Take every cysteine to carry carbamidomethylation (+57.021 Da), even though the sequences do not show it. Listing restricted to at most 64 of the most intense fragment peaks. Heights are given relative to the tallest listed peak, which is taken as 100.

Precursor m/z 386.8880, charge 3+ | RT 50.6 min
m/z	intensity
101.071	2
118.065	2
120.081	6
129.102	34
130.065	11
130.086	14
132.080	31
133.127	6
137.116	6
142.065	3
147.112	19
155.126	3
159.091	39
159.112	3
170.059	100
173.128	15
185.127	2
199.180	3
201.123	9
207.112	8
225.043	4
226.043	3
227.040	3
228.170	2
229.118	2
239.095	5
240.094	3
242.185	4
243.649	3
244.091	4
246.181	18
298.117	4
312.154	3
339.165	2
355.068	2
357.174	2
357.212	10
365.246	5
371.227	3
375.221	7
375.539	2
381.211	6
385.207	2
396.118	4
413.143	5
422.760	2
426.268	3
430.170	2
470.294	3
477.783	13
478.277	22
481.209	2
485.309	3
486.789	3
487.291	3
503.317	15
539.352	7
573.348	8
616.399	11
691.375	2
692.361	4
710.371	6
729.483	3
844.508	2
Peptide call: WQDILKEVK (good, 90%); WQDIIKEVK (speculative, 5%)
These differ only by I and L, which have the same mass.
Modified residues: none; Molecular formula: C54H87N13O15; Matched intensity: 47%; Order not fixed by the main ion series: none
Fragment matches (top candidate): 159.091: W immonium; 129.102: y(1)-H2O; 478.277: y(8)-NH3 2+; 147.112: y(1); 246.181: y(2); 503.317: y(4); 130.086: y(1)-NH3; 477.783: y(8)-H2O 2+; 616.399: y(5); 357.212: y(3)-H2O; 375.221: y(3); 381.211: prec-NH3 3+; 413.143: b(3)-NH3; 365.246: y(6) 2+; 298.117: b(2)-NH3; 487.291: y(8) 2+ 13C; 486.789: y(8) 2+; 729.483: y(6); 485.309: y(4)-H2O; 371.227: LKE internal; 243.649: y(4)-NH3 2+; 470.294: DILK internal; 844.508: y(7); 357.174: QDI internal; 430.170: b(3); 422.760: y(7) 2+; 101.071: Q immonium; 228.170: y(2)-H2O

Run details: The material is from Homo sapiens. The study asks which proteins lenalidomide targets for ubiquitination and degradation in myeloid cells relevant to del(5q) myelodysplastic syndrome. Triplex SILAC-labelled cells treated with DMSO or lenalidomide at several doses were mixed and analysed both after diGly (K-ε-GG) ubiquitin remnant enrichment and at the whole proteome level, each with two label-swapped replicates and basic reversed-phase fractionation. Experimental condition: extract: whole proteome; method: triplex SILAC (light/medium/heavy), basic reversed-phase fractionation, Q Exactive; silac mix: light lenalidomide 1 uM, medium lenalidomide 10 uM, heavy DMSO; fraction: 11. Proteins were subjected to digestion with trypsin. Fragmentation: HCD.